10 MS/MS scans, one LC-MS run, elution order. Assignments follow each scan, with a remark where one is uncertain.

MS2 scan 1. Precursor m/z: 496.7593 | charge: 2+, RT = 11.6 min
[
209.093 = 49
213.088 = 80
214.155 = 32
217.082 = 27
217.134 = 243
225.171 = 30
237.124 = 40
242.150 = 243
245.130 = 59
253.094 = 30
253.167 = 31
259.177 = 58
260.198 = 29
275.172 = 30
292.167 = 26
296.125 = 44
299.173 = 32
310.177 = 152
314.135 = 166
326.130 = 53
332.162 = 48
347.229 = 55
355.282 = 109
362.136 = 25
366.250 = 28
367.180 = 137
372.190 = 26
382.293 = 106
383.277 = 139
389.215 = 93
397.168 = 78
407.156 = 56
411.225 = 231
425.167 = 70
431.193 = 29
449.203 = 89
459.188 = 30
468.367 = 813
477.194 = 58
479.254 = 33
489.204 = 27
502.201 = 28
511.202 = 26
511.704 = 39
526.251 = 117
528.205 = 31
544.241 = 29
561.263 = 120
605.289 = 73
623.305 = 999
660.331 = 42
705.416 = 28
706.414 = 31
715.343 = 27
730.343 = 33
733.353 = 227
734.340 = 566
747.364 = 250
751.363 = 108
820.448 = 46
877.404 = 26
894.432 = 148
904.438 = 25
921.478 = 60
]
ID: AGIQPDTYK, probability 99%
Fragment ions: [(623.305, "y5"), (734.340, "y6-NH3"), (242.150, "b3"), (411.225, "y3"), (733.353, "y6-H2O"), (314.135, "internal-PDT"), (310.177, "y2"), (367.180, "y6-H2O^2"), (526.251, "y4"), (751.363, "y6"), (213.088, "internal-PD"), (605.289, "y5-H2O"), (921.478, "y8"), (296.125, "internal-PDT-H2O"), (214.155, "a3"), (299.173, "internal-GIQ"), (217.082, "internal-DT"), (292.167, "y2-H2O"), (904.438, "y8-NH3")]

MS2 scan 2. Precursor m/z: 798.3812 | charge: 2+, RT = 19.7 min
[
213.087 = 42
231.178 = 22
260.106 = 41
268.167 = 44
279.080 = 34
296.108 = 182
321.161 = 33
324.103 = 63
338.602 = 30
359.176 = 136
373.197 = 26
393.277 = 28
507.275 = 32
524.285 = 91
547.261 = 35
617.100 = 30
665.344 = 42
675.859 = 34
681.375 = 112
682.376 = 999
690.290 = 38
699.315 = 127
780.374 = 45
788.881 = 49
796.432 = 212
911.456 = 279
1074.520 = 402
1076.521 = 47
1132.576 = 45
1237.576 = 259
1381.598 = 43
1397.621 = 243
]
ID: VVC(+57.02)YYDSK(+57.02)SYVR, probability 75%
Fragment ions: [(1074.520, "y8"), (911.456, "y7"), (1237.576, "y9"), (1397.621, "y10"), (796.432, "y6"), (296.108, "internal-C(+57.02)Y-CO"), (359.176, "b3"), (699.315, "y10^2"), (524.285, "y4"), (324.103, "internal-C(+57.02)Y"), (260.106, "internal-VC(+57.02)")]

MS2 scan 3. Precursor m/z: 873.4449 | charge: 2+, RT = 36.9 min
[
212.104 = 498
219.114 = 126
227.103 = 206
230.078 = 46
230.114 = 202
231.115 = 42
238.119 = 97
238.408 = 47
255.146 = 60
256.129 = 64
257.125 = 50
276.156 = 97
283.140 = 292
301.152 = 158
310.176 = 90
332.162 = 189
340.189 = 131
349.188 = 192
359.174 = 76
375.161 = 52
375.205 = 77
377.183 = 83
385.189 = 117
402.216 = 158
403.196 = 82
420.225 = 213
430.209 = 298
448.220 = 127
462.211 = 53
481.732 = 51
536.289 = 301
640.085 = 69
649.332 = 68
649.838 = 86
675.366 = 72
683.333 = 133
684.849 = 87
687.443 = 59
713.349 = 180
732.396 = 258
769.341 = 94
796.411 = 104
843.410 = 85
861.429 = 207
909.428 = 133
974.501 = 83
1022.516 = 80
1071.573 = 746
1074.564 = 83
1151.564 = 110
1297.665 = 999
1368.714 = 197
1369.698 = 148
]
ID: GTAFAPEPLEGGSAAIEK at M+1, probability 99%
Fragment ions: [(1297.665, "y13"), (1071.573, "y11"), (212.104, "b3-H2O"), (536.289, "y11^2"), (430.209, "b5-H2O"), (732.396, "y8"), (420.225, "a5"), (861.429, "y9"), (227.103, "internal-PE"), (230.114, "b3"), (1368.714, "y14"), (349.188, "a4"), (340.189, "internal-EPL"), (448.220, "b5"), (219.114, "internal-AF"), (276.156, "y2"), (684.849, "y14^2"), (649.838, "y13^2+i"), (843.410, "y9-H2O"), (974.501, "y10"), (377.183, "b4"), (359.174, "b4-H2O"), (675.366, "y7"), (649.332, "y13^2")]

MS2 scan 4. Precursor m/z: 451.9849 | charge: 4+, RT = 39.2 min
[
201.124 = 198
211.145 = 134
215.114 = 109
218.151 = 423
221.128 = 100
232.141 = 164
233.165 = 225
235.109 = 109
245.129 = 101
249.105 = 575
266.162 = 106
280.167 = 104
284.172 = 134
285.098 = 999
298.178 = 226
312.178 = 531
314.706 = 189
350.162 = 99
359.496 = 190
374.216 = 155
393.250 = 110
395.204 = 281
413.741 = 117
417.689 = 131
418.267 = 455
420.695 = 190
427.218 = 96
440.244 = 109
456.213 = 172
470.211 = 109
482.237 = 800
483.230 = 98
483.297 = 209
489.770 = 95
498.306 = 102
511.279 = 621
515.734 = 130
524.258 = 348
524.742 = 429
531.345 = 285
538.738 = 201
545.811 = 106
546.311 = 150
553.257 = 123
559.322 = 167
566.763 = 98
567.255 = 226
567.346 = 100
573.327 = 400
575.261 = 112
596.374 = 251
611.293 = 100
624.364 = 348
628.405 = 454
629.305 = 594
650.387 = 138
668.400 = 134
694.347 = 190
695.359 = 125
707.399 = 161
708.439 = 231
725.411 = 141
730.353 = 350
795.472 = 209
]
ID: NTISDVSIAHTPLSLAK, carrying a potassium ion in place of a proton (+37.956 Da) at an undetermined site, probability 40%
Fragment ions: [(418.267, "y4"), (628.405, "y6"), (218.151, "y2"), (730.353, "y14-NH3^2"), (531.345, "y5"), (538.738, "b10^2"), (201.124, "y2-NH3"), (694.347, "b13^2"), (314.706, "y6^2"), (695.359, "y13^2")]

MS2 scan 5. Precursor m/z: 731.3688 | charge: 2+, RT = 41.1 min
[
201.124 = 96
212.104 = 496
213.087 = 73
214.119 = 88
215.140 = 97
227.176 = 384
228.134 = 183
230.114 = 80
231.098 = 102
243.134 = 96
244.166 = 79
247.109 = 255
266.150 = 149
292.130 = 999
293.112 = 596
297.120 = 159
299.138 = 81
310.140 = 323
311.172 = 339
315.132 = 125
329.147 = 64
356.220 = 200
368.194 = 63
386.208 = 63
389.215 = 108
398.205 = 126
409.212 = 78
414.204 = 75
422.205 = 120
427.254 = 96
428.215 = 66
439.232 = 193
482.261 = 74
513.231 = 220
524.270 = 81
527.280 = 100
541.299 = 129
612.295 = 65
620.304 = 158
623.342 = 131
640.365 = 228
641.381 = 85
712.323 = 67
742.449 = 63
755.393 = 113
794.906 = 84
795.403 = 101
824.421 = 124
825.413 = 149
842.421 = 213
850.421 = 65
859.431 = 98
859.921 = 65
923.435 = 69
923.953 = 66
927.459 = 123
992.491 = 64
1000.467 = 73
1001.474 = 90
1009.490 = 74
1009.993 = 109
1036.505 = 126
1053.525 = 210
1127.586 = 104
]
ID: LIEANVDSPNVQY, probability 99%
Fragment ions: [(292.130, "y2-H2O"), (293.112, "y2-NH3"), (227.176, "b2"), (311.172, "internal-PNV"), (310.140, "y2"), (640.365, "b6"), (842.421, "b8"), (1053.525, "b10"), (356.220, "b3"), (439.232, "internal-PNVQ"), (297.120, "internal-EAN-H2O"), (620.304, "y5"), (825.413, "b8-NH3"), (623.342, "b6-NH3"), (541.299, "b5"), (398.205, "internal-SPNV"), (1036.505, "b10-NH3"), (315.132, "internal-EAN"), (824.421, "b8-H2O"), (755.393, "b7"), (427.254, "b4"), (299.138, "internal-SPN"), (524.270, "b5-NH3"), (409.212, "y3"), (428.215, "internal-IEAN"), (329.147, "internal-NVD")]

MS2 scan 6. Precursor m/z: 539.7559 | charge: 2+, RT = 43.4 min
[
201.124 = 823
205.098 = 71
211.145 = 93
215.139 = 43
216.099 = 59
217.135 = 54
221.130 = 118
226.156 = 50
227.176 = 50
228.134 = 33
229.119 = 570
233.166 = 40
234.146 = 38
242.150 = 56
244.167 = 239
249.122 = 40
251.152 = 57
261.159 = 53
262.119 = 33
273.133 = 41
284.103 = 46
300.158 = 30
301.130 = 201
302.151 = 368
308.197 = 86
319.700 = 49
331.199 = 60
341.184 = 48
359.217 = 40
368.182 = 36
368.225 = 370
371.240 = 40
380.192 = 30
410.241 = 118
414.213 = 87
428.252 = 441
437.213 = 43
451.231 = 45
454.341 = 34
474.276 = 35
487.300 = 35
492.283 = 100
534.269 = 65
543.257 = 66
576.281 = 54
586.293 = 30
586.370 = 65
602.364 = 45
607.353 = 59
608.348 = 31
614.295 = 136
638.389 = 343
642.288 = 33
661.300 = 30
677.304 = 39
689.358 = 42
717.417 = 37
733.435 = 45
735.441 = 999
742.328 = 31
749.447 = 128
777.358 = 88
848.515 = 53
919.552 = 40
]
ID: YHLEAYPW, probability 85%
Fragment ions: [(302.151, "y2"), (301.130, "b2"), (614.295, "b5"), (777.358, "b6"), (414.213, "b3"), (205.098, "y1"), (543.257, "b4"), (273.133, "a2")]

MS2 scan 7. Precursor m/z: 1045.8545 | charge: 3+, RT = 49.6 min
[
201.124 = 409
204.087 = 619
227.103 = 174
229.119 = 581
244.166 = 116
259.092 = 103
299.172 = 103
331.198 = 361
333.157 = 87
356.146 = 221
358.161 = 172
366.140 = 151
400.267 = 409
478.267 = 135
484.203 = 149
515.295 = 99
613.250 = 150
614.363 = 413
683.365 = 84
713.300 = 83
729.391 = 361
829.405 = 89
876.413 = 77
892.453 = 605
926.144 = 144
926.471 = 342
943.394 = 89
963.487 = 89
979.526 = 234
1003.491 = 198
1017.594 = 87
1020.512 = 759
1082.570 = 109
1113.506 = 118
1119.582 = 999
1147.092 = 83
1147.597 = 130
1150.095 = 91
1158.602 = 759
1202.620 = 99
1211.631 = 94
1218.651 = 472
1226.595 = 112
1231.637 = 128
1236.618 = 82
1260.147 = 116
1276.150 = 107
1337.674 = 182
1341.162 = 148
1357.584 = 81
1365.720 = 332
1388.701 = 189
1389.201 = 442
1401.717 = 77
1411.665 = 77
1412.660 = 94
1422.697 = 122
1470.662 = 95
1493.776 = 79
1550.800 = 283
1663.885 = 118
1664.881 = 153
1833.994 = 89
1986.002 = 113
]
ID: VEEPEEQESKDGILGQFVVQYDVDRPK at M+2, probability 99%
Fragment ions: [(1119.582, "y9"), (1020.512, "y8"), (892.453, "y7"), (229.119, "b2"), (1218.651, "y10"), (1389.201, "y24^2+i"), (614.363, "y5"), (400.267, "y3"), (201.124, "a2"), (729.391, "y6"), (1365.720, "y11"), (1550.800, "y13"), (356.146, "internal-EEP"), (1003.491, "y8-NH3"), (1388.701, "y24^2"), (227.103, "internal-EP"), (358.161, "b3"), (1664.881, "y14+i"), (613.250, "internal-PEEQE"), (484.203, "internal-PEEQ"), (1147.597, "y20^2+i"), (1663.885, "y14"), (244.166, "y2"), (1082.570, "y19^2"), (299.172, "y5-NH3^2"), (259.092, "internal-EE"), (1202.620, "y21-NH3^2"), (515.295, "y4"), (1470.662, "b13"), (1833.994, "y16"), (333.157, "internal-GQF"), (683.365, "y11^2"), (1147.092, "y20^2"), (713.300, "b6"), (1357.584, "b12"), (1493.776, "y12")]

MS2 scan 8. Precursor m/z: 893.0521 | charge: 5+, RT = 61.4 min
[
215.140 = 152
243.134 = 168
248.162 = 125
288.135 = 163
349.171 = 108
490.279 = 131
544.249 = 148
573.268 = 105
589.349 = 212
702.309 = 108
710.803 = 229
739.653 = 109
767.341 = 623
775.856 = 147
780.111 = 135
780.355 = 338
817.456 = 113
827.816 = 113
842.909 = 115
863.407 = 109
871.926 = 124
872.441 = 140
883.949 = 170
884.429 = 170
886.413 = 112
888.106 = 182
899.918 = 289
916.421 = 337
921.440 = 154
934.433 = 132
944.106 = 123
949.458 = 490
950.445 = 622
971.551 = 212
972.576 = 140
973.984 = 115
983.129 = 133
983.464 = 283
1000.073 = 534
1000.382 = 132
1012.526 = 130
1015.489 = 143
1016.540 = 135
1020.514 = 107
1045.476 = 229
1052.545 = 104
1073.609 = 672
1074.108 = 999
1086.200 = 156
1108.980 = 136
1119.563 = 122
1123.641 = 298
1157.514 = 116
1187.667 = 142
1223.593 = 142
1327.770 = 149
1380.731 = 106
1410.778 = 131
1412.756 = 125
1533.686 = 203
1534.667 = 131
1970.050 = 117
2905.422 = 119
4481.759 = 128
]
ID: C(+57.02)PEHSHHQQHAALPPAC(+57.02)EQVFGGTSTLRPLSLVLDVAPFR at M+1, probability 65% / C(+57.02)PEHSHHQQHAALPPAC(+57.02)EQ(+0.98)VFGGTSTLRPLSLVLDVAPFR, probability 25%
Either deamidation, or the instrument picked a heavier isotope.
Fragment ions, assuming the first: [(1074.108, "y20^2+i"), (1073.609, "y20^2"), (767.341, "b13^2"), (1000.073, "y19^2"), (899.918, "b16^2"), (710.803, "b12^2"), (1045.476, "b28^3"), (589.349, "y5"), (971.551, "y18^2"), (1533.686, "b13"), (544.249, "b14^3"), (490.279, "y4"), (817.456, "y7")]

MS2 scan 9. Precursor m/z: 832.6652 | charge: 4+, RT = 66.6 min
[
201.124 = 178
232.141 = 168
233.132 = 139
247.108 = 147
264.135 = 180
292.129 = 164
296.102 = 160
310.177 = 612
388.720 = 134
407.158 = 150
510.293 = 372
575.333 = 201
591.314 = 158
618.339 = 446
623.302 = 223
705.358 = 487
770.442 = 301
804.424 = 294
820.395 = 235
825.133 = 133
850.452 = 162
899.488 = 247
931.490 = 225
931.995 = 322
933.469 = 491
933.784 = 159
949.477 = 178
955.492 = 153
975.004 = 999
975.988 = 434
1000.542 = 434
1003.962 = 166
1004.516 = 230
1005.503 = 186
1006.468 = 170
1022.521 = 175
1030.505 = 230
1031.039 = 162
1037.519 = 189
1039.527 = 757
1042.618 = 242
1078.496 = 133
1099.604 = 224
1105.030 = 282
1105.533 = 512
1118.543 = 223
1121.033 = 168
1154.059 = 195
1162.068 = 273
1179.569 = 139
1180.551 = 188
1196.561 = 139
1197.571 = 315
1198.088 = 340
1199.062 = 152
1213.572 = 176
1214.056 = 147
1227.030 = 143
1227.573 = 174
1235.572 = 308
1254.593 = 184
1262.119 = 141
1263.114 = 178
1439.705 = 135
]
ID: IGKEYNVEANMESYTNREVVTEFLSLYK at M+1, probability 99%
Fragment ions: [(975.004, "y16^2"), (1039.527, "y17^2"), (310.177, "y2"), (933.469, "b8"), (705.358, "b6"), (1000.542, "y8"), (510.293, "y4"), (931.995, "y15^2+i"), (770.442, "y6"), (804.424, "b7"), (1162.068, "y19^2"), (899.488, "y7"), (1004.516, "b9"), (931.490, "y15^2"), (1099.604, "y9"), (1118.543, "b10"), (201.124, "internal-VT"), (591.314, "b5"), (407.158, "internal-EYN"), (1262.119, "y21^2")]

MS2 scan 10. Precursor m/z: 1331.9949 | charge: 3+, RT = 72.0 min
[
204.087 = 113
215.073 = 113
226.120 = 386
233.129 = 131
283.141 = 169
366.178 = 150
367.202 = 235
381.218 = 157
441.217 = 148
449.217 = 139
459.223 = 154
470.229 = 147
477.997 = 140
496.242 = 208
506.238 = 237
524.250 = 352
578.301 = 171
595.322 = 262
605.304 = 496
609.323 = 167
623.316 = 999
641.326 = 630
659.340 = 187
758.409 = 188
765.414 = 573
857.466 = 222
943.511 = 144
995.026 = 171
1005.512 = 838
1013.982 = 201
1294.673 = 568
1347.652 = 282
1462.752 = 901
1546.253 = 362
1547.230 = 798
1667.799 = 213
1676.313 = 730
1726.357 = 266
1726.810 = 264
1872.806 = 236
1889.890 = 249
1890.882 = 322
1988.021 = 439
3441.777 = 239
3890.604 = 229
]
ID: GPQTGTVPYPTSIVVNTVEYC(+57.02)EHPAPGFLDGVIEGYK at M+2, probability 90%
Fragment ions: [(623.316, "b7-H2O"), (1462.752, "y14"), (1676.313, "y30^2"), (641.326, "b7"), (765.414, "y7"), (1294.673, "y12"), (226.120, "internal-PQ"), (1546.253, "y28^2"), (524.250, "b6-H2O"), (367.202, "y3"), (1667.799, "y30-NH3^2"), (496.242, "y4"), (659.340, "internal-PYPTSI"), (283.141, "b3"), (609.323, "y5"), (459.223, "internal-PYPT"), (366.178, "b4-H2O"), (441.217, "b5")]

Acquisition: The biological material was derived from Galleria mellonella. Sample conditions: material: saliva; time: larva; medium: beeswax. Cleavage enzyme: trypsin. Instrument used: Q Exactive HF.